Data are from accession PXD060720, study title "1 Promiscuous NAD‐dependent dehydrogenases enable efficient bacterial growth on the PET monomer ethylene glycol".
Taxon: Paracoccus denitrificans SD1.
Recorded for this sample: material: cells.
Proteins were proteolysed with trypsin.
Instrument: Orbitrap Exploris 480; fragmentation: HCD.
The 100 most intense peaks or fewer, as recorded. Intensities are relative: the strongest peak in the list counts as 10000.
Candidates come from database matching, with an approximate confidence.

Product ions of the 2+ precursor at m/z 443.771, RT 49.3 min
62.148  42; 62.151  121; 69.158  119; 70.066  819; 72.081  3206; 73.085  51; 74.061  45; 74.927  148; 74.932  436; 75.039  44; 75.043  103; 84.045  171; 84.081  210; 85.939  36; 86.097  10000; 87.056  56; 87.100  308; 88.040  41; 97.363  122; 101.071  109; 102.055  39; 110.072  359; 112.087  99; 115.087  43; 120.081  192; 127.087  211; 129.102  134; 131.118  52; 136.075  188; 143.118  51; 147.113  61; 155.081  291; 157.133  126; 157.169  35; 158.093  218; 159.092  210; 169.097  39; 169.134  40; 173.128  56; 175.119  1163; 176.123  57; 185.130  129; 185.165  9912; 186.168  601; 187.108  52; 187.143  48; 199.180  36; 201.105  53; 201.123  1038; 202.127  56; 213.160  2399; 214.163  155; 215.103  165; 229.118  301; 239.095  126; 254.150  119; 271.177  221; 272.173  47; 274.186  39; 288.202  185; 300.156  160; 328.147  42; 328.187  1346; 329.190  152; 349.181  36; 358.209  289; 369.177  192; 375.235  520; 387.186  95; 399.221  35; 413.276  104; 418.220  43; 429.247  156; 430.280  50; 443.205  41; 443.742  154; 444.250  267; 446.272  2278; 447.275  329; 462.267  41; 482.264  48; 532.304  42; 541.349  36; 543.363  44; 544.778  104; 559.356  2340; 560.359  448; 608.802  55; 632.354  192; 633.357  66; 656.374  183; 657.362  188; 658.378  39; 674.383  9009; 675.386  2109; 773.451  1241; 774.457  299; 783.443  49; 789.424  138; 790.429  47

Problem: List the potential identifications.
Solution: LVDIASIR
Certainty: very high, 99%
Next best: none found

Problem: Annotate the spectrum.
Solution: imm. L/I 86.10, a2 185.17, y6 674.38, imm. V 72.08, b2 213.16, y5 559.36, y4 446.27, y6+i 675.39, b3 328.19, y7 773.45, y1 175.12, int(SI) 201.12, a2+i 186.17, y3 375.24, y5+i 560.36, y4+i 447.28, imm. L/I+i 87.10, int(DI) 229.12, y7+i 774.46, y3-17 358.21, y2-17 271.18, y1-17 158.09, y6-17 657.36, y2 288.20, y6-18 656.37, int(VD) 215.10, int(DIA) 300.16, y4-17 429.25, b2+i 214.16, b3+i 329.19, int(IA) 185.13, int(IA-28) 157.13, imm. R-17 112.09, int(DIAS) 387.19, y1+i 176.12, int(SI)+i 202.13, int(SI-28) 173.13, int(VD-28) 187.11, imm. V+i 73.09, imm. D 88.04, y5-18 541.35, int(VDIA) 399.22

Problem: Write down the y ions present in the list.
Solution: y1, y2, y3, y4, y5, y6 and y7.

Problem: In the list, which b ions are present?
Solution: b2 and b3.

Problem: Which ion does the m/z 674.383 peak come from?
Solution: m/z 674.383 = y6; the last 6 residues (DIASIR), charge 1+.